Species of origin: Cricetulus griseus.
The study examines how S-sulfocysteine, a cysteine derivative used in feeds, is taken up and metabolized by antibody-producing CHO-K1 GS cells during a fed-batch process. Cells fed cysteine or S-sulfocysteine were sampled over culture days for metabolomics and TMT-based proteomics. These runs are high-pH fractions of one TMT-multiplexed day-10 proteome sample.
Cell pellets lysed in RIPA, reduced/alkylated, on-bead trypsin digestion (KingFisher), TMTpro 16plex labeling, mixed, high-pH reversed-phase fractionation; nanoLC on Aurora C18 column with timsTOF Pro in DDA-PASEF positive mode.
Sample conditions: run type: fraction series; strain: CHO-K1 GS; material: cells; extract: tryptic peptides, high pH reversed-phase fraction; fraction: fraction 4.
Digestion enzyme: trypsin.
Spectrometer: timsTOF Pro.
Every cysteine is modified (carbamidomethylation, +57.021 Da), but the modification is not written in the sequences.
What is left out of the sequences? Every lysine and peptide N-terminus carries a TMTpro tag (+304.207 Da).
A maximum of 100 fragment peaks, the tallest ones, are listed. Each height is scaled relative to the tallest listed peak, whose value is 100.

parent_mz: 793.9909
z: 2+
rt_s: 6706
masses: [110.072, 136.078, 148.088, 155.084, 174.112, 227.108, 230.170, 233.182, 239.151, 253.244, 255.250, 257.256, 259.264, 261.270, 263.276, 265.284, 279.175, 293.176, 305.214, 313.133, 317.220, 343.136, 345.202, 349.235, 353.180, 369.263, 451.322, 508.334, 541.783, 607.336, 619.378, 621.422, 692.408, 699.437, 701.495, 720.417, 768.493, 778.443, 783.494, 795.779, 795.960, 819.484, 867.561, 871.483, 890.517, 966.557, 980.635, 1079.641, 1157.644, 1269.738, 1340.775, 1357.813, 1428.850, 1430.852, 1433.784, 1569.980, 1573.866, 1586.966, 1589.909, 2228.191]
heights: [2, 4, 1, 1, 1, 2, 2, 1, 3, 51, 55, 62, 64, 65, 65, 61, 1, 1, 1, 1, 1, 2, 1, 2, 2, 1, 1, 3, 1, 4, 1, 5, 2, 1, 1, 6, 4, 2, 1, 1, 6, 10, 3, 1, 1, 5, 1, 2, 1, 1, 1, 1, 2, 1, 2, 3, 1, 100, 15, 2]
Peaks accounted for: 451.32 is y(1), 508.33 is y(2), 621.42 is y(3), 768.49 is y(4), 867.56 is y(5), 980.64 is y(6), 607.34 is b(3), 720.42 is b(4), 819.48 is b(5), 966.56 is b(6), 1079.64 is b(7), 1586.97 is precursor, 305.21 is tag ion
Candidates:
* SSQLVFIGK: 0.90
Mods: only the fixed ones | Mass error: -1.0 ppm | Matched intensity: 22% | Bonds covered: 6 of 8 | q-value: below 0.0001 | Neutral mass: 1585.967 Da | Order taken from the database: S1-Q3